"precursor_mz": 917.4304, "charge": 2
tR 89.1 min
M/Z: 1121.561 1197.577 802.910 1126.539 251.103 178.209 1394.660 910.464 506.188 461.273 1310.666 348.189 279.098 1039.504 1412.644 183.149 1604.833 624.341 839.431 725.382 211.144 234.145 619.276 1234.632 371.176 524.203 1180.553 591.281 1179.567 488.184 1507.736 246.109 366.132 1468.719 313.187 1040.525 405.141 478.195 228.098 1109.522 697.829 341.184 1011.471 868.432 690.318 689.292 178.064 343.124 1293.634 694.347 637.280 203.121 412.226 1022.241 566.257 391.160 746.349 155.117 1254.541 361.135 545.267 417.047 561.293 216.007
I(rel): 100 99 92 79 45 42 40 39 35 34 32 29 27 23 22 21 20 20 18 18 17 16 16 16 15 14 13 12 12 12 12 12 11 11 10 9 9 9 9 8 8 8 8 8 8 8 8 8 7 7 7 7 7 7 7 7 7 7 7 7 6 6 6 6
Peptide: DYSGTIASEANTYLNSK 0.99
Calculated monoisotopic mass: 1832.8428 Da; Error: +1.9 ppm; Bond coverage: 13 of 16; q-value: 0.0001; Observed mass: 1832.846 Da
Labelled peaks: 228.098: int SGT-H2O | 234.145: y2+ | 246.109: int SGT | 251.103: a2+ | 279.098: b2+ | 348.189: y3+ | 366.132: b3+ | 405.141: b4-H2O+ | 461.273: y4+ | 506.188: b5-H2O+ | 524.203: b5+ | 619.276: b6-H2O+ | 624.341: y5+ | 637.280: b6+ | 690.318: b7-H2O+ | 725.382: y6+ | 839.431: y7+ | 910.464: y8+ | 1039.504: y9+ | 1109.522: y10-NH3+ | 1126.539: y10+ | 1179.567: y11-H2O+ | 1180.553: y11-NH3+ | 1197.577: y11+ | 1293.634: y12-NH3+ | 1310.666: y12+ | 1394.660: y13-NH3+ | 1468.719: y14+

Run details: In terms of species, the sample is from Macaca mulatta. Sample conditions: material: depleted plasma; health: cortical injury of primary motor cortex; time: 14 days after injury (before second infusion). Protease for the digest: trypsin. Instrument: Orbitrap Fusion Lumos; fragmentation: HCD.